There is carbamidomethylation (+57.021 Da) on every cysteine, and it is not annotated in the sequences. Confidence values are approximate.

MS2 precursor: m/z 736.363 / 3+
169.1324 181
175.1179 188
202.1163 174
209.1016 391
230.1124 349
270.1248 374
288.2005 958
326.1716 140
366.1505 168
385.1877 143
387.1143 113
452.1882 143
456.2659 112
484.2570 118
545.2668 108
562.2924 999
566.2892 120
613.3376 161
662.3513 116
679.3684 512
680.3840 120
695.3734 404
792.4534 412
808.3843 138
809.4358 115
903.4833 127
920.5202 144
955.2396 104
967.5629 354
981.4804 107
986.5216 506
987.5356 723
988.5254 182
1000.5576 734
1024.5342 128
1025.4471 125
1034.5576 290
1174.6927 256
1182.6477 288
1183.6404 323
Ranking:
1. AHDQKVEGCFNQLLYDIR at M+1 (prob. 0.90)
Molecular formula: C96H148N28O30S | Share of listed intensity explained: 34% | Cleavages seen: 12 of 17 | Source protein: Tetraspanin-1 (TSPAN1, O60635) | Protein positions: 192-209 | Organism: Homo sapiens | Observed mass: 2206.067 Da (M+1 peak)
Peak identities: y1 (175.1179), y3 2+ (202.1163), b2 (209.1016), y2 (288.2005), b4 (452.1882), y4 (566.2892), y5-NH3 (662.3513), y5 (679.3684), y6 (792.4534), b7 (808.3843), y7-NH3 (903.4833), y7 (920.5202), b9 (1025.4471), y8 (1034.5576)

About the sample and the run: Sample from Homo sapiens. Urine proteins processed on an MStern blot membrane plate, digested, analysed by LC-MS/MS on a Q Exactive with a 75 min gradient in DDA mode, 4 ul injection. Experimental condition: material: urine; method: MStern blot, Q Exactive, 75 min gradient, DDA. Digestion protease: trypsin. Fragmentation technique: HCD.